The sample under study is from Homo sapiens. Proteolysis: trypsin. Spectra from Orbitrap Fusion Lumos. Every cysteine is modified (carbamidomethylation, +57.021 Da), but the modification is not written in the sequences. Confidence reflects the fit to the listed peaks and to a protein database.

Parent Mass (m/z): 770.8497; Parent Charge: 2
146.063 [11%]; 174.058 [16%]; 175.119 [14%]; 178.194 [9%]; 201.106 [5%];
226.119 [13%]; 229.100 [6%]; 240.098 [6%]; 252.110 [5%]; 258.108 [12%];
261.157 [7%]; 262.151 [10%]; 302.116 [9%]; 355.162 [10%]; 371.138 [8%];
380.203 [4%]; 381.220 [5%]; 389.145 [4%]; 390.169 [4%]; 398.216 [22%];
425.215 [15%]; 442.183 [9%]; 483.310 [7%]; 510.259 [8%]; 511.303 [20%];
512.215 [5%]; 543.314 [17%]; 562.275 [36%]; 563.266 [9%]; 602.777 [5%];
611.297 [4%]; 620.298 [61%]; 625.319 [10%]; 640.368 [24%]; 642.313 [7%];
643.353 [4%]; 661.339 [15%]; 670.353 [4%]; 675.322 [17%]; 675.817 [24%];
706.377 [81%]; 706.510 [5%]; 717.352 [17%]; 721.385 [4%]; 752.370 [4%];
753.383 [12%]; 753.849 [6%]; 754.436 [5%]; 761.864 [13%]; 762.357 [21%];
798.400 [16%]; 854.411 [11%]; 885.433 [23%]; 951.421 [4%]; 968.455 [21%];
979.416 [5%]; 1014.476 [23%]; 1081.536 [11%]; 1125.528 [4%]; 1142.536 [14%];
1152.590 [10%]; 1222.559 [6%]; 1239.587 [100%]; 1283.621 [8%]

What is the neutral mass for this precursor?
1539.685 Da, from (m/z − 1.00728) × 2.

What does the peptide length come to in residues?
12 amino acid residues.

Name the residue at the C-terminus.
Arginine, i.e. R.

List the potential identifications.
(ac)-MQPQESHVHYSR (0.99)

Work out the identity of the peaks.
146.063 a_1, 174.058 b_1, 175.119 y_1, 226.119 internal QP, 240.098 internal QE-H2O, 258.108 internal QE, 262.151 y_2, 302.116 b_2, 355.162 internal PQE, 425.215 y_3, 562.275 y_4, 611.297 y_10-H2O++, 620.298 y_10++, 661.339 y_5, 675.322 y_11-H2O++, 675.817 y_11-NH3++, 798.400 y_6, 885.433 y_7, 1014.476 y_8, 1142.536 y_9, 1222.559 y_10-NH3, 1239.587 y_10

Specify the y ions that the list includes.
y1, y2, y3, y4, y5, y6, y7, y8, y9 and y10.

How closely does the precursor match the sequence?
Calculation gives m/z 770.8517, hence an error of -2.6 ppm.